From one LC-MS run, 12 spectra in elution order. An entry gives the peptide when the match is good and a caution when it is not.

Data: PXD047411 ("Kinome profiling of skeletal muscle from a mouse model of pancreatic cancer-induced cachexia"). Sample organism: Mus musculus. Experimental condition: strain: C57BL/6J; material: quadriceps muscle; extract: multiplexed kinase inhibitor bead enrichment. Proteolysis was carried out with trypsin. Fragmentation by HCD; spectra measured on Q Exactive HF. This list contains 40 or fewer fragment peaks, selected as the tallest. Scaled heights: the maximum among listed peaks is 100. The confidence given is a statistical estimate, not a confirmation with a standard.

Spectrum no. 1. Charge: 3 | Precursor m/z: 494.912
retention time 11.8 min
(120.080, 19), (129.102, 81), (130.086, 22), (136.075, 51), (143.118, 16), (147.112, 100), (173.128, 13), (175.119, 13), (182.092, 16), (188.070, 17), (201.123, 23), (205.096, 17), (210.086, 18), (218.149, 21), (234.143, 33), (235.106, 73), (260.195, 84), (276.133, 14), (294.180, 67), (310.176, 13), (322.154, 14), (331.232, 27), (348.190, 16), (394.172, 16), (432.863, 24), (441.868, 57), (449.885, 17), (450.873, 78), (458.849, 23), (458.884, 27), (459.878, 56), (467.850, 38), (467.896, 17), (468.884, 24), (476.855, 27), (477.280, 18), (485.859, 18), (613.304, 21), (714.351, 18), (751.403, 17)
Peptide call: SQEEEKPPPPSTR at M+1 (tentative, 45%) / other (tentative, 55%)
Ions assigned:
- y7, 751.40
- y1, 175.12

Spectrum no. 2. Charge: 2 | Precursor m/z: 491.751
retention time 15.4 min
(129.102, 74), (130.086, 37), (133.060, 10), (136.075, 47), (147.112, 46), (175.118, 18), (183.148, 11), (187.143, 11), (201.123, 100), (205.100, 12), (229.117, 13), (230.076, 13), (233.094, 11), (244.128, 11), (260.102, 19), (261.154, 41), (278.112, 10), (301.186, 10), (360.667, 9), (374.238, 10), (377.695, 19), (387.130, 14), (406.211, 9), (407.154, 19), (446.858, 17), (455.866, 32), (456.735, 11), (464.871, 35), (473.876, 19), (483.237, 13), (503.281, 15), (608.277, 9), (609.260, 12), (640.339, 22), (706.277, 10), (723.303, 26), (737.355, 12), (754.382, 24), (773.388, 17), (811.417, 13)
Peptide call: DLNHENLK (confident, 99%)
Ions assigned:
- a2, 201.12
- y1-H2O, 129.10
- y1, 147.11
- y1-NH3, 130.09
- b6, 723.30
- y6, 754.38
- y5, 640.34
- y6++, 377.70
- y4, 503.28
- b2, 229.12
- prec-NH3++, 483.24
- y6-NH3, 737.36
- b5, 609.26
- y3, 374.24
- b6-NH3, 706.28

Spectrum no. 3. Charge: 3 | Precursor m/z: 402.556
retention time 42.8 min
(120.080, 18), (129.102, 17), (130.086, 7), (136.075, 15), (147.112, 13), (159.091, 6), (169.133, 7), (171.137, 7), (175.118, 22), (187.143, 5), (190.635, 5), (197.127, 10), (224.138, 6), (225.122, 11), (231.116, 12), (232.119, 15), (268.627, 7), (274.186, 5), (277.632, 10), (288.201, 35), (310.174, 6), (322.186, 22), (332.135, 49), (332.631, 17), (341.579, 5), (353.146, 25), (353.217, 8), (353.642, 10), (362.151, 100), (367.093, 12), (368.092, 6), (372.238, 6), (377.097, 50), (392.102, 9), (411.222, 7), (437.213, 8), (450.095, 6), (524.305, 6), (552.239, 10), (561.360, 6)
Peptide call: MKPVPELTYK (leaning, 80%) / other (doubtful, 20%)
Ions assigned:
- y1-H2O, 129.10
- Imm-Y, 136.08
- y1, 147.11
- y1-NH3, 130.09
- y3, 411.22
- y4, 524.31
- y2, 310.17

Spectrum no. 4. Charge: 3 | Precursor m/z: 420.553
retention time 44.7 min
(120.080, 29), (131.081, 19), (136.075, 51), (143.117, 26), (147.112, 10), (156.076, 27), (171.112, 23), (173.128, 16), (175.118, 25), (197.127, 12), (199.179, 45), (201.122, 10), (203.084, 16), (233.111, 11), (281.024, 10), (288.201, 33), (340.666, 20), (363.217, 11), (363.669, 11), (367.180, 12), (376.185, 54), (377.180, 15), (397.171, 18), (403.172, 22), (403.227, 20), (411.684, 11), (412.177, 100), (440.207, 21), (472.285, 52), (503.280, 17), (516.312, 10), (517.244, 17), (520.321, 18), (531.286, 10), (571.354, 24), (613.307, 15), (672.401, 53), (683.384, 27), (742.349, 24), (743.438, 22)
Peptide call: LLPGHEYQFR (fairly confident, 90%)
Ions assigned:
- Imm-Y, 136.08
- a2, 199.18
- Imm-F, 120.08
- y1, 175.12
- y5, 742.35
- y6++, 440.21
- y8++, 517.24
- y4, 613.31

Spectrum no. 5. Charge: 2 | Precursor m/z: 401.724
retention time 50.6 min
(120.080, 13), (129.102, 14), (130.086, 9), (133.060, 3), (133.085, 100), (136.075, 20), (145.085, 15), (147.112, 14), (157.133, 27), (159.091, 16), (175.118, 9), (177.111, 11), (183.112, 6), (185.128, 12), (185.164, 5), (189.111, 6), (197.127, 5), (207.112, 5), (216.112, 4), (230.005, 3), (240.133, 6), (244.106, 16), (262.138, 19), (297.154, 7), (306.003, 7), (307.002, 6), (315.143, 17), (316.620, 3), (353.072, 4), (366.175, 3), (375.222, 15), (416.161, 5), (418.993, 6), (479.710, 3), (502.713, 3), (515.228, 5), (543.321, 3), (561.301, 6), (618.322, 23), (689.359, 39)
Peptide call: IAGWLDK (confident, 99%)
Ions assigned:
- y6, 689.36
- a2, 157.13
- y5, 618.32
- y2, 262.14
- int. AGW, 315.14
- Imm-W, 159.09
- y3, 375.22
- y1, 147.11
- y1-H2O, 129.10
- b2, 185.13
- y1-NH3, 130.09
- y4, 561.30

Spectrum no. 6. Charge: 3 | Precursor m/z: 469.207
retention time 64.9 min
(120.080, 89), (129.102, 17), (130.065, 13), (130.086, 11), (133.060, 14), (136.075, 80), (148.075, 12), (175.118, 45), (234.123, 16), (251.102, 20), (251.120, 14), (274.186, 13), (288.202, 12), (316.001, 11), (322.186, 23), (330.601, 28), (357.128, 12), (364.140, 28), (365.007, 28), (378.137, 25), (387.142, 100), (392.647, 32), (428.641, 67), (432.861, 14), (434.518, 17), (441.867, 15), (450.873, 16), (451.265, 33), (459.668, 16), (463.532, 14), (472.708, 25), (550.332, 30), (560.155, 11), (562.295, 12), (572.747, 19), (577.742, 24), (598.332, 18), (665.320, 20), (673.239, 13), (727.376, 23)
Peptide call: NFAEPGSDVYLR + a potassium ion in place of a proton (+37.956 Da) (site open) (fairly confident, 90%)
Ions assigned:
- Imm-F, 120.08
- Imm-Y, 136.08
- y1, 175.12
- y3, 451.27
- y4, 550.33
- y8++, 472.71
- y10++, 572.75
- a2, 234.12
- prec-NH3+++, 463.53
- y2, 288.20

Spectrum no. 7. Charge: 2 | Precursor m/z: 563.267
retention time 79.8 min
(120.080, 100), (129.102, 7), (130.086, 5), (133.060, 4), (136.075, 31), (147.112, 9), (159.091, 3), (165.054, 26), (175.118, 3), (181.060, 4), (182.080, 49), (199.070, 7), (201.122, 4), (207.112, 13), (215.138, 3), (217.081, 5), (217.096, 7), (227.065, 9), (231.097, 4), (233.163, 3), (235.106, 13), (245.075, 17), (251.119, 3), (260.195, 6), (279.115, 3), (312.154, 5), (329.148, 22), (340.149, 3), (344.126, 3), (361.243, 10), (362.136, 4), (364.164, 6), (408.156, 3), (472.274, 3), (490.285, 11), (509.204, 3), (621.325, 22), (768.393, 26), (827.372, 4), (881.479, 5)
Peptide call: LGLTEEDSVY (tentative, 60%) / DESYEELLK (doubtful, 10%) / other (doubtful, 30%)
The evidence is split between these peptides.
Ions assigned (best match):
- y1, 182.08
- Imm-Y, 136.08
- b8-H2O, 827.37

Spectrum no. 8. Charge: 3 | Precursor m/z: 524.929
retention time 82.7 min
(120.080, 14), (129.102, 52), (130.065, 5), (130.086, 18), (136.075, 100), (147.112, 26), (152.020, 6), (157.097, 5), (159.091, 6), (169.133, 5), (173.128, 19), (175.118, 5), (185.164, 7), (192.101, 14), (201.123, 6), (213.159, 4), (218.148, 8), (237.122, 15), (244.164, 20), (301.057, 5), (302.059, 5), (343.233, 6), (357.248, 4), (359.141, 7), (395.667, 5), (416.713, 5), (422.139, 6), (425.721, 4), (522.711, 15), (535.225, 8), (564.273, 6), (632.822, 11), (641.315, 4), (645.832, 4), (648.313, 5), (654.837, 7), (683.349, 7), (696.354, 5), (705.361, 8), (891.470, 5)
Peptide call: YTSIVDTPEVVLAK plus a calcium ion in place of two protons (+37.947 Da), site not determined (tentative, 40%) / other (tentative, 60%)
Ions assigned:
- Imm-Y, 136.08
- y1-H2O, 129.10
- y1, 147.11
- y1-NH3, 130.09
- a2, 237.12
- y2, 218.15
- y13++, 705.36
- int. IV-CO, 185.16
- y12++, 654.84
- y2-NH3, 201.12
- y13-H2O++, 696.35
- y12-H2O++, 645.83
- int. IV, 213.16

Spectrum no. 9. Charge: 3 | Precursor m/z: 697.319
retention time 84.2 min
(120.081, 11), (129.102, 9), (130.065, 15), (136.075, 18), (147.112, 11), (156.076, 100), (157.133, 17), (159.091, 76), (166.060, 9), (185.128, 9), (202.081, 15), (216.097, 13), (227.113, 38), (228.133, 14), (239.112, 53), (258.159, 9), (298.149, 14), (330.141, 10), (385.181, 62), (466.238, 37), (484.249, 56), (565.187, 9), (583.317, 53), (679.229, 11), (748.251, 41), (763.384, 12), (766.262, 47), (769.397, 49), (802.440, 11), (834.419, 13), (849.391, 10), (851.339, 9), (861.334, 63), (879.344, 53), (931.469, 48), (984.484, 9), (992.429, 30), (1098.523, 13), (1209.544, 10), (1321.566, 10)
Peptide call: no reliable match

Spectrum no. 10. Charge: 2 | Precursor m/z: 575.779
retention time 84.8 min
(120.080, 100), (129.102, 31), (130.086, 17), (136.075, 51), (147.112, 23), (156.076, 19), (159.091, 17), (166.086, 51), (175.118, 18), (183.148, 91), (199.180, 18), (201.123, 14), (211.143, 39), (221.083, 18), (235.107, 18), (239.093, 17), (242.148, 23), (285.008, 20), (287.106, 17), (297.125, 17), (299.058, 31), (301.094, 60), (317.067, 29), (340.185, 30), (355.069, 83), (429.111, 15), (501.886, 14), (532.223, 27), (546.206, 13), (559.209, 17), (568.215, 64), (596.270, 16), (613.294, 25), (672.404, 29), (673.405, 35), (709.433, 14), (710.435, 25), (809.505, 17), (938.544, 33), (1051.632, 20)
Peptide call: LQQENLQMF (leaning, 70%) / other (doubtful, 30%)
Ions assigned:
- Imm-F, 120.08
- y1, 166.09
- b5, 613.29
- b2, 242.15
- y2, 297.13
- b5-NH3, 596.27

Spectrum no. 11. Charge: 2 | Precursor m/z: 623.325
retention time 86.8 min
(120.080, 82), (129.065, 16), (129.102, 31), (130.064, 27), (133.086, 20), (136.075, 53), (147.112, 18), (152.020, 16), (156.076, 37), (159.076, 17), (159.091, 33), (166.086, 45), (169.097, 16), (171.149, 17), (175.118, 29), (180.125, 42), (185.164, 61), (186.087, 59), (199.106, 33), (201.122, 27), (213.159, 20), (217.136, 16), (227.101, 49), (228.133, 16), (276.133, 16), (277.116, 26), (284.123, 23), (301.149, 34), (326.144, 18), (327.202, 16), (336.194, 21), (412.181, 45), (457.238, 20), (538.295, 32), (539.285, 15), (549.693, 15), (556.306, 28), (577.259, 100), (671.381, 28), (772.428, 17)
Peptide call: VLNASAIPEGQF (fairly confident, 90%)
Ions assigned:
- y5, 577.26
- Imm-F, 120.08
- a2, 185.16
- y1, 166.09
- int. PEGQ, 412.18
- b6-H2O, 538.30
- b6, 556.31
- y2-NH3, 277.12
- int. PEG, 284.12
- b2, 213.16
- y2-H2O, 276.13
- b3, 327.20
- b6-NH3, 539.29

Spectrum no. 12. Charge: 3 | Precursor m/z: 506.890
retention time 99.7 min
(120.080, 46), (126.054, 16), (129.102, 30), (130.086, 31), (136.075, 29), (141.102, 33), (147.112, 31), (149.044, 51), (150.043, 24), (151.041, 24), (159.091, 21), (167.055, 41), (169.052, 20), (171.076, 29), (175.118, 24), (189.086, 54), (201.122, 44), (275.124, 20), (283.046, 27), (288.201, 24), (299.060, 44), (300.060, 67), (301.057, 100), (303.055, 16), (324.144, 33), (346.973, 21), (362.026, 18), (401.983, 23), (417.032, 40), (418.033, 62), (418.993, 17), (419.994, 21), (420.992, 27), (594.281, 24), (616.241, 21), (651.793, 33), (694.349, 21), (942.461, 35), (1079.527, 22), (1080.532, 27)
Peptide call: SEDAGELDFSGLLK plus a calcium ion in place of two protons (+37.947 Da), site not determined (tentative, 40%) / other (tentative, 60%)
Ions assigned:
- a2, 189.09
- Imm-F, 120.08
- y12++, 651.79
- y1, 147.11
- y1-NH3, 130.09
- y1-H2O, 129.10
- y11++, 594.28